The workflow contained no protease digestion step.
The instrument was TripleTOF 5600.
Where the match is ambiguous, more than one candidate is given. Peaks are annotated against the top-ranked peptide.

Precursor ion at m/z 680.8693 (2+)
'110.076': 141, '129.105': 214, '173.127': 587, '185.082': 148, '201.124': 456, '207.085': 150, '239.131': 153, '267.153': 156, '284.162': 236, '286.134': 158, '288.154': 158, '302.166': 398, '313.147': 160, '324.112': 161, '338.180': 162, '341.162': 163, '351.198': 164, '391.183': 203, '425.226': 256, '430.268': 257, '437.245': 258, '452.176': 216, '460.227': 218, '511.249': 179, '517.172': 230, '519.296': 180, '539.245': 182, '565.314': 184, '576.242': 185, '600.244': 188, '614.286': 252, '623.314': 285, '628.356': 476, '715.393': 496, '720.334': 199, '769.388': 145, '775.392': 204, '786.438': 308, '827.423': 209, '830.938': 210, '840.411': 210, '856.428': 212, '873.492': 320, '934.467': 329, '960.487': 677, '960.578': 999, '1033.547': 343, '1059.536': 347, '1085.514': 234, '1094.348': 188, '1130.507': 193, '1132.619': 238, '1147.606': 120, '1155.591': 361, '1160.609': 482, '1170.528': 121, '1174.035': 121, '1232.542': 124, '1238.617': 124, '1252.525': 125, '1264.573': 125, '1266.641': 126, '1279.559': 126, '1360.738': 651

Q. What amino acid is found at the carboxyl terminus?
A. Valine (V).

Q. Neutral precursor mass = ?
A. (m/z − 1.00728) × 2 = 1359.724 Da.

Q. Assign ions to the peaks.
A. 430.268 = y4, 628.356 = y6, 715.393 = y7, 786.438 = y8, 873.492 = y9, 437.245 = y9++, 960.487 = y10, 1059.536 = y11, 1160.609 = y12, 201.124 = b2, 302.166 = b3, 769.388 = y8-NH3, 856.428 = y9-NH3, 284.162 = b3-H2O, 173.127 = a2, 1360.738 = p, 286.134 = int. SPT, 288.154 = int. TVS

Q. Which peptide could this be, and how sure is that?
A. {"TVTVSSASPTSPKV": "99%"}

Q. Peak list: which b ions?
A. b2 and b3.

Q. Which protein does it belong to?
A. Immunoglobulin alpha-2 heavy chain (P0DOX2), residues 110 to 123.